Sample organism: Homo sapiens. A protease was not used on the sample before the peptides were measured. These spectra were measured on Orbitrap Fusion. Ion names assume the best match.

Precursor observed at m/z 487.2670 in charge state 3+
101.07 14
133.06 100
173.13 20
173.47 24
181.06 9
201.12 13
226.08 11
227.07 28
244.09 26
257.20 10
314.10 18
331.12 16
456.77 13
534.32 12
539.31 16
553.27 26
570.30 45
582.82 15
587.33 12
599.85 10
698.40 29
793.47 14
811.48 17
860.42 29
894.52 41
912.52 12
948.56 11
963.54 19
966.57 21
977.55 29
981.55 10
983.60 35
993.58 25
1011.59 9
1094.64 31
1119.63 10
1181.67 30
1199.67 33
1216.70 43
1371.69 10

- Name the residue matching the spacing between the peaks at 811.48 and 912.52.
  The gap equals 101.04 and corresponds to threonine (T), which has a residue mass of 101.05.

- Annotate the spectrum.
  133.06,y1 +N
570.30,b5
698.40,b6 +K
811.48,b7 +L
912.52,b8 +T
456.77,b8 2+
1011.59,b9 +V
1199.67,b11 +TS
244.09,y2-NH3
331.12,y3-NH3
553.27,b5-NH3
793.47,b7-H2O
894.52,b8-H2O
993.58,b9-H2O
1094.64,b10-H2O
1181.67,b11-H2O
101.07,a1
983.60,a9
173.13,int. TV-CO
201.12,int. TV

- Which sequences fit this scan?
  QGRLDKLTVTSQN
Estimated probability: 0.99